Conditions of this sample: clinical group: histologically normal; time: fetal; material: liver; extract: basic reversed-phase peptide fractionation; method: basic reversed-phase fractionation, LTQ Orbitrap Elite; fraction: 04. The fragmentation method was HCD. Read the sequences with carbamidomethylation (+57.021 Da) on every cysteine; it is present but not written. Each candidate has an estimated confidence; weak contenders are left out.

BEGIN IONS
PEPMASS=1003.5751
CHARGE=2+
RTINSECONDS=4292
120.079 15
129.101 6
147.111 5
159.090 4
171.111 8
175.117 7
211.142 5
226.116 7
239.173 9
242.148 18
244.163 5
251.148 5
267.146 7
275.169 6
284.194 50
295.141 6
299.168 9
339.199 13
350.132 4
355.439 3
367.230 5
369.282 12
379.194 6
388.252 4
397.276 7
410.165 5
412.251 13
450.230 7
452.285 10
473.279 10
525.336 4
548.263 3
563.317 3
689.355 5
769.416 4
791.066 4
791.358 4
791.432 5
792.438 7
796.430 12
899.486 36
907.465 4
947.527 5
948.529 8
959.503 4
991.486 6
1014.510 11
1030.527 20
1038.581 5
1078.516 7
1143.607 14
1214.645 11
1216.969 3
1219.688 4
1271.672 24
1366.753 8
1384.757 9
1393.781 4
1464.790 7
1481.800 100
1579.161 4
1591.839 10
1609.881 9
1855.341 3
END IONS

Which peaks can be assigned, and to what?
175.117 y1 +R, 473.279 y4 +LQG, 689.355 y6 +SE, 899.486 y8 +PI, 1030.527 y9 +M, 1143.607 y10 +I, 1214.645 y11 +A, 1271.672 y12 +G, 1384.757 y13 +L, 1481.800 y14 +P, 171.111 b2 +IG, 284.194 b3 +L, 397.276 b4 +I, 525.336 b5 +Q, 1591.839 y15-H2O, 796.430 y15-H2O++, 369.282 a4, 211.142 internal-PL, 226.116 internal-QP, 242.148 internal-IQ, 299.168 internal-LQG, 339.199 internal-IQP, 412.251 internal-GLIQ, 452.285 internal-LIQP

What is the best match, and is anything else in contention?
IGLIQPLGAIMPISELQGR (99%)

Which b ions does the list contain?
b2, b3, b4 and b5.